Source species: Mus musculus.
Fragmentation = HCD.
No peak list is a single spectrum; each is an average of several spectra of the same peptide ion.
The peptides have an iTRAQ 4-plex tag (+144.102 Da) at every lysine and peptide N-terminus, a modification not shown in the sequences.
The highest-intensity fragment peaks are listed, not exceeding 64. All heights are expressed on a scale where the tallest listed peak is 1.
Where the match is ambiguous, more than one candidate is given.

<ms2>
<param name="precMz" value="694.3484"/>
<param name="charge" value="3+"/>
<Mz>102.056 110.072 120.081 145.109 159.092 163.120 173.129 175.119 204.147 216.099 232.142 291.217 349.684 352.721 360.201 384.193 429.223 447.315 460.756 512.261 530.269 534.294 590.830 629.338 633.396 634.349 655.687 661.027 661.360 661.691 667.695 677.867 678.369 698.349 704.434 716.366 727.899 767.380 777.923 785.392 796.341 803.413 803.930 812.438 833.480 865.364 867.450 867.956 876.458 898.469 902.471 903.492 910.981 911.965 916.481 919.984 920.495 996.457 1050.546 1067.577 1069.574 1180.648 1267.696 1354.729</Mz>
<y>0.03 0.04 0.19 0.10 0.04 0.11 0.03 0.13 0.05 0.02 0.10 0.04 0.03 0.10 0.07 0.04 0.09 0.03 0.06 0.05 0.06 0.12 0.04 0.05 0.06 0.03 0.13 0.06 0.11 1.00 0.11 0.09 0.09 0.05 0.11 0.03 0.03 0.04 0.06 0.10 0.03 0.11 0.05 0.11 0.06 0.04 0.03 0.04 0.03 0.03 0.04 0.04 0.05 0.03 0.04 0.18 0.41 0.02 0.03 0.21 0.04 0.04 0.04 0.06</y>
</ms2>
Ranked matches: {"SQS[Phospho]TVSSIFSEAWKR": 0.95}
Formula: C83[13C]6H142N23[15N]2O30P; Monoisotopic mass: 2080.0234 Da; Intensity explained: 65%; Order not shown by the fragments: T4-V5
Fragment assignments: imm. E (102.056) | imm. F (120.081) | whole tag (145.109) | imm. W (159.092) | y1 (175.119) | a1 (204.147) | b1 (232.142) | y4++ (352.721) | b2 (360.201) | b3-H3PO4 (429.223) | y2 (447.315) | y6++ (460.756) | b4-H3PO4 (530.269) | y7++ (534.294) | y8++ (590.830) | b5-H3PO4 (629.338) | y3 (633.396) | y9++ (634.349) | parent-H3PO4+++ (661.691) | y10++ (677.867) | y10++ isotope (678.369) | y4 (704.434) | b6-H3PO4 (716.366) | y12++ (777.923) | b6-H2O (796.341) | b7-H3PO4 (803.413) | y13-H3PO4++ (812.438) | y5 (833.480) | y14-H3PO4++ (876.458) | y6-NH3 (903.492) | b8-H3PO4 (916.481) | b8-H2O (996.457) | y7-NH3 (1050.546) | y7 (1067.577) | y8 (1180.648) | y9 (1267.696) | y10 (1354.729)